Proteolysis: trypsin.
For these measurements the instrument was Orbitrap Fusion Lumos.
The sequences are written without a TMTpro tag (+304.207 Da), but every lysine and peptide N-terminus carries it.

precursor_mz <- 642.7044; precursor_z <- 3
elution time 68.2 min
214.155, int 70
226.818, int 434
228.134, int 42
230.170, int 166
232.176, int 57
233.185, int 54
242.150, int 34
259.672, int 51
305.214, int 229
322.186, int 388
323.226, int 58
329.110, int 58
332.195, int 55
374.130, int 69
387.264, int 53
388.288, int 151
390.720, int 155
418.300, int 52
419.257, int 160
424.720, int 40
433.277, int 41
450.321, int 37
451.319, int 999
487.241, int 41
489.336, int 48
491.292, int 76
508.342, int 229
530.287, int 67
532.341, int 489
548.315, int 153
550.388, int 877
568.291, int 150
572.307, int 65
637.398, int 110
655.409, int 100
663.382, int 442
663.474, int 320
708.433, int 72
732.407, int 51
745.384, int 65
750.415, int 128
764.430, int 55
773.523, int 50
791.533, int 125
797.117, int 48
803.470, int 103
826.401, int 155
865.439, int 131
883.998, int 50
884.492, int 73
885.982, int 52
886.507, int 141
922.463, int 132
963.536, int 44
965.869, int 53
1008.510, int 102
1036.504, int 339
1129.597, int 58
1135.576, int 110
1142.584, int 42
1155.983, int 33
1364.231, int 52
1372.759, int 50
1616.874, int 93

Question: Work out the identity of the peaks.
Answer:
- 451.319: y1 +K
- 550.388: y2 +V
- 663.474: y3 +I
- 791.533: y4 +Q
- 419.257: b1 +N
- 532.341: b2 +L
- 663.382: b3 +M
- 750.415: b4 +S
- 865.439: b5 +D
- 922.463: b6 +G
- 1036.504: b7 +N
- 1135.576: b8 +V
- 773.523: y4-H2O
- 732.407: b4-H2O
- 1008.510: a7
- 214.155: int QI-CO
- 228.134: int VQ
- 242.150: int QI
- 374.130: int SDGN
- 305.214: tag ion

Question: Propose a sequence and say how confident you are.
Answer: NLMSDGNVQIVK (0.99)